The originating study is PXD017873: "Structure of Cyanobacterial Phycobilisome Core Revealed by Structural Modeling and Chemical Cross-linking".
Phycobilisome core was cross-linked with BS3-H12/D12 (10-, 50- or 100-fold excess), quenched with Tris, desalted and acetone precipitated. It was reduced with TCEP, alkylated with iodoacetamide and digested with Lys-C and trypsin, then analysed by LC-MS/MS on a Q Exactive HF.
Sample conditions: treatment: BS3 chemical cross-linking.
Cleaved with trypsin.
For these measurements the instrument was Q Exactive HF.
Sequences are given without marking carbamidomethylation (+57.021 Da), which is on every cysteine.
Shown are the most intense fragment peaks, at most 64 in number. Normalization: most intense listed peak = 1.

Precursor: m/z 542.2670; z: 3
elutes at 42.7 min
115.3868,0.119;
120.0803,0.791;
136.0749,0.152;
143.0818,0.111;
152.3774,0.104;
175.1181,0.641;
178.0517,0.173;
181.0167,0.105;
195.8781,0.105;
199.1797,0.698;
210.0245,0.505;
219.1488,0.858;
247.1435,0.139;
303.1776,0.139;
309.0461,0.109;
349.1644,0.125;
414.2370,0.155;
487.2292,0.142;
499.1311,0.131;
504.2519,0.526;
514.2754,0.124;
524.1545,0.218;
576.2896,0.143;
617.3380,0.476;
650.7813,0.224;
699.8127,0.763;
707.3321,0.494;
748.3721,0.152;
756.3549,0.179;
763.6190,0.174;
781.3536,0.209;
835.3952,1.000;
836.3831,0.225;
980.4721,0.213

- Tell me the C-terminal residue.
  Arginine (R)

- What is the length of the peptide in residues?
  The peptide is 12 residues long.

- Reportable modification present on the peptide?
  Modifications to report: none.

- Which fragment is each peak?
  136.0749: imm Y
175.1181: y1
199.1797: a2
303.1776: y2
504.2519: b8²⁺
699.8127: y10²⁺
756.3549: y11²⁺

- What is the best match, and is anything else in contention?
  LLVDEHHYEWQR - near certain